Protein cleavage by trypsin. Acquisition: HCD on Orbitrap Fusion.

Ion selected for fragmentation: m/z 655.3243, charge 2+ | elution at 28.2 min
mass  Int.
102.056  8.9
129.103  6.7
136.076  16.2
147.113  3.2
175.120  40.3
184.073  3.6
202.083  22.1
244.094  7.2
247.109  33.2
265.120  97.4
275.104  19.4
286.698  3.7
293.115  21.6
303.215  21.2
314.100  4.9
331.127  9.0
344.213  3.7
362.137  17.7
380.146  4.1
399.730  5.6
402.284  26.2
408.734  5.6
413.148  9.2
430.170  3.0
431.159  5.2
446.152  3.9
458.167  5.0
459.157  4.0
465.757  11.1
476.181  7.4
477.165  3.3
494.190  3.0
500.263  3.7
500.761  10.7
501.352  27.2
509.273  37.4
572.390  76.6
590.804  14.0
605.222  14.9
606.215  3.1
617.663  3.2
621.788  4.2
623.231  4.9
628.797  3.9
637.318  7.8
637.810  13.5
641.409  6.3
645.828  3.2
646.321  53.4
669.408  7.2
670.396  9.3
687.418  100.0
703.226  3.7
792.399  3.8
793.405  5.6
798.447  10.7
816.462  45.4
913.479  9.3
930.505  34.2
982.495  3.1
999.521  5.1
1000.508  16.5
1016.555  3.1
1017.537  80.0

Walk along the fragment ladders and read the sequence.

The precursor has m/z 655.3243 and charge 2+, which gives a neutral mass of 1308.634 Da.

y-ion ladder, read starting at the C-terminus, from H2O plus a proton (19.018):
y1 175.120: +156.102 = R
y2 303.215: +128.095 = K
y3 402.284: +99.069 = V
y4 501.352: +99.068 = V
y5 572.390: +71.038 = A
y6 687.418: +115.028 = possibly D
y7 816.462: +129.044 = E
y8 930.505: +114.043 = N
y9 1017.537: +87.032 = S
The whole peptide (MH+) lies 292.10 above the last y ion, matching a gap that fits E + Y (order open)

b series, read from the N-terminus, starting from a proton (1.007):
b2 293.115: +292.108 = a gap that fits E + Y (order open)
b3 380.146: +87.031 = S
b4 494.190: +114.044 = N
b5 623.231: +129.041 = E

Result: [292.108]SNE[115.028]AVVKR, incomplete where a mass is shown.

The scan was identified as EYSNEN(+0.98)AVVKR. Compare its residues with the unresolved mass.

The gap of 292.108 is EY, calculated 292.106.
The gap of 115.028 is N(+0.98), calculated 115.027.
Calculated mass 1308.631 Da; observed 1308.634 Da.

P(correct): 99%
Peak annotations: 687.418 y6, 265.120 a2, 1017.537 y9, 572.390 y5, 646.321 prec-H2O 2+, 816.462 y7, 175.120 y1, 509.273 y9 2+, 930.505 y8, 501.352 y4, 402.284 y3, 202.083 int SN, 293.115 b2, 303.215 y2, 275.104 b2-H2O, 362.137 b3-H2O, 1000.508 y9-NH3, 136.076 imm Y, 605.222 b5-H2O, 590.804 y10 2+, 465.757 y8 2+, 500.761 y9-NH3 2+, 798.447 y7-H2O, 670.396 y6-NH3, 913.479 y8-NH3, 331.127 int SNE, 102.056 a1, 476.181 b4-H2O, 244.094 int NE, 399.730 y7-H2O 2+, 408.734 y7 2+, 999.521 y9-H2O, 623.231 b5, 380.146 b3, 446.152 int SNEN(+0.98), 344.213 y6 2+, 500.263 y9-H2O 2+, 286.698 y5 2+, 184.073 int SN-H2O, 477.165 b4-NH3, 494.190 b4